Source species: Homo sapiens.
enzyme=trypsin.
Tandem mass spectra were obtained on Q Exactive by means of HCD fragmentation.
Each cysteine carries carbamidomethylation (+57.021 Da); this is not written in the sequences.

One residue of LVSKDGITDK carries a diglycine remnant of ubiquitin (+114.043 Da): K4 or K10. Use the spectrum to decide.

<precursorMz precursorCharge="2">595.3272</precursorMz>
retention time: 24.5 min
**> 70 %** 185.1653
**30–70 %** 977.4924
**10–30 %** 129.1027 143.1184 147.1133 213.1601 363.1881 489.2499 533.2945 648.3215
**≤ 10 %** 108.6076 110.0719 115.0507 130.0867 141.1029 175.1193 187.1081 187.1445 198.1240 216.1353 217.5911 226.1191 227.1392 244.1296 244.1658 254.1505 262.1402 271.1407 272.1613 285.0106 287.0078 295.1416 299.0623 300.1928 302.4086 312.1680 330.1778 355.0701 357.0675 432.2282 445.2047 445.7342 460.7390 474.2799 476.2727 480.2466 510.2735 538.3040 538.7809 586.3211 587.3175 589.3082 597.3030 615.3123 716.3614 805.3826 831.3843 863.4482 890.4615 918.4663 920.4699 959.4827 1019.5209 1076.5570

The site is K4: LVSK[GG]DGITDK. Fits K4, not K10: y3 at 363.1881, y5 at 533.2945 and y6 at 648.3215.

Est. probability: 0.99
Annotated peaks: 185.1653 is a2, 977.4924 is y8, 213.1601 is b2, 648.3215 is y6, 533.2945 is y5, 489.2499 is y8^2+, 363.1881 is y3, 147.1133 is y1, 129.1027 is y1-18, 262.1402 is y2, 130.0867 is y1-17, 1076.5570 is y9, 890.4615 is y7, 254.1505 is int GIT-18, 445.2047 is int SK[GG]D, 330.1778 is int SK[GG], 538.7809 is y9^2+, 959.4827 is y8-18, 445.7342 is y7^2+, 187.1081 is int VS, 300.1928 is b3, 480.2466 is y8-18^2+, 272.1613 is int GIT, 244.1296 is y2-18, 312.1680 is int SK[GG]-18, 586.3211 is p-18^2+, 476.2727 is y4